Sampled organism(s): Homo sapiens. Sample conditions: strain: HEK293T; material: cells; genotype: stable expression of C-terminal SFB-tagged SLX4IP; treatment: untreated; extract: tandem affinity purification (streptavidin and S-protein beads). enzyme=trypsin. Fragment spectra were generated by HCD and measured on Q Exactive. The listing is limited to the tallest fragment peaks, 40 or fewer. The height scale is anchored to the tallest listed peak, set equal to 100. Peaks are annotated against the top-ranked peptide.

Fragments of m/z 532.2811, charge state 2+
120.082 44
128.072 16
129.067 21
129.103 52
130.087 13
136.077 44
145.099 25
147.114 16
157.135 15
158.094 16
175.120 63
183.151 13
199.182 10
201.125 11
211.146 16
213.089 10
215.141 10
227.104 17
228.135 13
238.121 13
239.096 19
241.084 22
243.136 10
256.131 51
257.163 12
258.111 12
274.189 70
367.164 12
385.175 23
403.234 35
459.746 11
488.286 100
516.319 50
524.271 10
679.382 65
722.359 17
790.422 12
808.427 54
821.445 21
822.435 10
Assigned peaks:
175.120 → y1
274.189 → y2
403.234 → y3
516.319 → y4
679.382 → y5
808.427 → y6
128.072 → b1
256.131 → b2
385.175 → b3
158.094 → y1-17
257.163 → y2-17
790.422 → y6-18
459.746 → y7-18^2+
238.121 → b2-18
367.164 → b3-18
228.135 → a2
215.141 → int(LE-28)
243.136 → int(LE)
258.111 → int(QE)
136.077 → imm Y
Possible sequences:
1. (+27.99)-VQEYLEVR (confidence 90%)
Precursor mass error: +12.3 ppm
Intensity explained: 56%
Bond coverage: 7 of 7
Protein match: Protein SLX4IP (SLX4IP, Q5VYV7)
Taxon: Homo sapiens
Neutral mass: 1062.548 Da
Order not shown by the fragments: none